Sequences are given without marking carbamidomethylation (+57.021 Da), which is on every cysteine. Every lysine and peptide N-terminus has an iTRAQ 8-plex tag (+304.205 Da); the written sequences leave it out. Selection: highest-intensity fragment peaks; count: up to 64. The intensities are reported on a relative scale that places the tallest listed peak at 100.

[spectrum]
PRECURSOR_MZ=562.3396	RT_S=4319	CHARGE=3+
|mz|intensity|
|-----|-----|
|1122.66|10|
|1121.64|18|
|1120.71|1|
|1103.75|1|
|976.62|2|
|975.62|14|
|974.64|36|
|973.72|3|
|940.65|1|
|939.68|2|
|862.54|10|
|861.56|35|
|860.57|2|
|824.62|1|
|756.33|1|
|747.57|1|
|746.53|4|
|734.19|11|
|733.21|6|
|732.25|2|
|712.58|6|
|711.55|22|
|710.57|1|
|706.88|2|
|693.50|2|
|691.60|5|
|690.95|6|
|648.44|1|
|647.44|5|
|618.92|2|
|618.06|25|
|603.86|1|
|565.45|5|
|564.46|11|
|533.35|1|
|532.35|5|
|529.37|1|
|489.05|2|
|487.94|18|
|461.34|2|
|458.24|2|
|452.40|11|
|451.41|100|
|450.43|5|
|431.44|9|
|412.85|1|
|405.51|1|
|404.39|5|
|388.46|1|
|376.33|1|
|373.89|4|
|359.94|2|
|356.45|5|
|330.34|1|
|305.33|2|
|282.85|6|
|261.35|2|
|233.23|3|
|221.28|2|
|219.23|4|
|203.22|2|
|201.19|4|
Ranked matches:
#1 VQDVDLFIK, high, 99%
PTMs: only the fixed ones; Theoretical neutral mass: 1684.0021 Da; Cleavages seen: 8 of 8; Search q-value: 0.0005; Measured neutral mass: 1683.997 Da
Annotation: 451.41 is y1, 974.64 is b6, 861.56 is b5, 618.06 is b8++, 711.55 is y3, 487.94 is b6++, 1121.64 is b7, 975.62 is b6 iso1, 564.46 is y2, 452.40 is y1 iso1, 1122.66 is b7 iso1, 862.54 is b5 iso1, 431.44 is b5++, 282.85 is y2++, 712.58 is y3 iso1, 356.45 is y3++, 565.45 is y2 iso1, 647.44 is b3, 404.39 is b1, 532.35 is b2, 373.89 is b4++, 746.53 is b4, 939.68 is y5, 648.44 is b3 iso1, 824.62 is y4, 940.65 is y5 iso1, 747.57 is b4 iso1, 533.35 is b2 iso1, 405.51 is b1 iso1

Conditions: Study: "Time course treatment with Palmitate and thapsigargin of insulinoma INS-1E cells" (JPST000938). In terms of species, the sample is from Rattus rattus. Sample details: material: INS-1E insulinoma cells; strain: INS-1E. Protease: trypsin. The measurements used LTQ Orbitrap Velos as the mass spectrometer and CID for fragmentation. Fragments were measured at unit resolution, so match them within 0.5 m/z.